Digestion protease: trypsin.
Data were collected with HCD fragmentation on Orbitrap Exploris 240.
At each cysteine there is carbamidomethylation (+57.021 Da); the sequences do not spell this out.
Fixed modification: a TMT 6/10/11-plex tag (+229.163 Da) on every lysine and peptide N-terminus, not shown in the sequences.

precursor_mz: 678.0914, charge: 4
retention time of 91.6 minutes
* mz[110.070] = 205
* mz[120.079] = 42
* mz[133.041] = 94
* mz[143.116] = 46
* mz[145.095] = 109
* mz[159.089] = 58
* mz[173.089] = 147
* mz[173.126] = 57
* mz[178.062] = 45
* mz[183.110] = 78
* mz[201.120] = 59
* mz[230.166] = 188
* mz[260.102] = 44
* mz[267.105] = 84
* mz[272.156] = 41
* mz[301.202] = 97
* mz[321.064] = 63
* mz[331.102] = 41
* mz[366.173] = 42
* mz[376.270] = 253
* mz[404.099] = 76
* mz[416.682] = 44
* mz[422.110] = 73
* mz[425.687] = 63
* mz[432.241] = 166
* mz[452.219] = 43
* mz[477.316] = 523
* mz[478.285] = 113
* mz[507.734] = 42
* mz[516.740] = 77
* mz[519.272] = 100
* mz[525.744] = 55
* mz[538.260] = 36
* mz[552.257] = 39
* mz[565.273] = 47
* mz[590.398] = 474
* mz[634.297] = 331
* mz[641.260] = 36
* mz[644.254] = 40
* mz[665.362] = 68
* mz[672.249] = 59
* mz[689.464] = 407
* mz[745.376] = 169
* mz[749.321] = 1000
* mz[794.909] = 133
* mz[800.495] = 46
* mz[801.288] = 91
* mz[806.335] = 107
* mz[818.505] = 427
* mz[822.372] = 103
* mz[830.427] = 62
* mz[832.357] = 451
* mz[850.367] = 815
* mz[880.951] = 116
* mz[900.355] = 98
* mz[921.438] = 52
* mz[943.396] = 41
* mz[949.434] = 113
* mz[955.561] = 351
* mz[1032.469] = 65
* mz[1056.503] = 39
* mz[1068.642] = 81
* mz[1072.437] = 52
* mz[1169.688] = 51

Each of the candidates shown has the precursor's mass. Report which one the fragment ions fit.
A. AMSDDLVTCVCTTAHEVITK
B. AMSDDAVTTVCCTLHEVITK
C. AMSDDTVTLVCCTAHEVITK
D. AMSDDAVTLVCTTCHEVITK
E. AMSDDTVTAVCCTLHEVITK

Choice E, AMSDDTVTAVCCTLHEVITK. Matching the b and y ions to the spectrum gives 12 for A, 17 for B, 16 for C, 12 for D and 21 for E.

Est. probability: 99%
Ion assignments:
376.27  y1
477.32  y2
590.40  y3
689.46  y4
818.51  y5
955.56  y6
478.29  y6++
1068.64  y7
1169.69  y8
665.36  y9++
745.38  y10++
794.91  y11++
830.43  y12++
880.95  y13++
301.20  b1
432.24  b2
519.27  b3
634.30  b4
749.32  b5
850.37  b6
949.43  b7
800.50  y5-H2O
832.36  b6-H2O
1032.47  b8-H2O
822.37  a6
921.44  a7
145.10  int. TA-CO
173.09  int. TA
173.13  int. TV-CO
183.11  int. TV-H2O
201.12  int. TV
260.10  int. VC
267.11  int. HE
272.16  int. VTA
321.06  int. CC
366.17  int. HEV
404.10  int. CCT-H2O
422.11  int. CCT
110.07  imm H
133.04  imm C(cam)
230.17  tag ion